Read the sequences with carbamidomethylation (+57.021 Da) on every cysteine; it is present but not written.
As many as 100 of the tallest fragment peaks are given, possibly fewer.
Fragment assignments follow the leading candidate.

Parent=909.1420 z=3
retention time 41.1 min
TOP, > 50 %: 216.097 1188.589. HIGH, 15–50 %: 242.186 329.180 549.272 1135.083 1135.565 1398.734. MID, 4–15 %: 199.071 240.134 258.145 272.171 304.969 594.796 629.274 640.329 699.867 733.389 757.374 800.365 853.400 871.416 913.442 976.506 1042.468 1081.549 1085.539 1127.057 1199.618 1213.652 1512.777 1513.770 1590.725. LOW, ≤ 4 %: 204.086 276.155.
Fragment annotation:
m/z 276.155: y2
m/z 549.272: y4
m/z 733.389: y6
m/z 976.506: y8
m/z 1188.589: y10
m/z 594.796: y10++
m/z 1398.734: y12
m/z 699.867: y12++
m/z 1512.777: y13
m/z 1135.083: y20++
m/z 216.097: b2
m/z 329.180: b3
m/z 1085.539: b10
m/z 1213.652: b11
m/z 258.145: y2-H2O
m/z 199.071: b2-NH3
m/z 242.186: internal LK
m/z 629.274: internal PTATEE
m/z 640.329: internal PDKDAI
Top candidate: SQLKPTATEEKNPLPDKDAICLEK, 90%
Modified residues: only the fixed ones
Calculated mass: 2724.4004 Da
Explained intensity: 73%
Backbone bonds with an ion: 11 of 23
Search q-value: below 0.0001
Protein: Thymosin beta (DPMN_113171, A0A9D4KH13)
Protein's organism: Dreissena polymorpha
Order taken from the database: S1-Q2, P5-E10, P13-L14, P15-D16, K17-D18, A19-I20, C21-L22, E23-K24

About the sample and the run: Species of origin: Dreissena polymorpha. Proteins run briefly into SDS-PAGE, excised as a single band, trypsin digested; peptides analysed by LC-MS/MS on a Q Exactive HF. The enzyme used for digestion was trypsin.